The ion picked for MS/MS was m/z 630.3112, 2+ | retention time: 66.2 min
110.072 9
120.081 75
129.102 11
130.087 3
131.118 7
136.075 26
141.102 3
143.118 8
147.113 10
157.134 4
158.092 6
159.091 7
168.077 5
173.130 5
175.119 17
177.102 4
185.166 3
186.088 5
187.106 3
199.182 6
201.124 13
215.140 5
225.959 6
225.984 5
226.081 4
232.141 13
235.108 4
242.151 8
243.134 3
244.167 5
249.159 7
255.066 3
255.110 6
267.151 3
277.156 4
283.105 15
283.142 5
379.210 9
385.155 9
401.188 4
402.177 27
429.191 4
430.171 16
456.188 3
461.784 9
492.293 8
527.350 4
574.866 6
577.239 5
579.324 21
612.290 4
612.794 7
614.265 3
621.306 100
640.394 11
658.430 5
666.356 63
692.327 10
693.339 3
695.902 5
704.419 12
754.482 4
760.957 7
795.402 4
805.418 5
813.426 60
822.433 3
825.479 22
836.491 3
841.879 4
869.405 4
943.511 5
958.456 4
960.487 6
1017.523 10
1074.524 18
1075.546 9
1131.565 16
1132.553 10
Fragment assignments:
175.119,y1 +R
232.141,y2 +G
379.210,y3 +F
492.293,y4 +L
579.324,y5 +S
666.356,y6 +S
813.426,y7 +F
960.487,y8 +F
1017.523,y9 +G
1074.524,y10 +G
1131.565,y11 +G
186.088,b2 +QG
795.402,y7-H2O
168.077,b2-H2O
226.081,b3-NH3
283.105,b4-NH3
429.191,b5-H2O
430.171,b5-NH3
577.239,b6-NH3
158.092,a2
621.306,p-H2O^2
173.130,internal-SL-CO
201.124,internal-SL
235.108,internal-FS
120.081,imm(F)
Ranked matches: {"QGGGFFSSLFGR": 0.99}
Formula: C58H82N16O16
Monoisotopic mass: 1258.6095 Da
Precursor error: -1.3 ppm
Matched intensity: 58%
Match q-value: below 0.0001
Residues whose order the peaks leave open: none

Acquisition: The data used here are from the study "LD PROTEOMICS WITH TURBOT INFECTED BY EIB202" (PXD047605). organism=Scophthalmus maximus. Protease used: trypsin. The mass spectrometer used was Q Exactive HF, with HCD as the fragmentation method.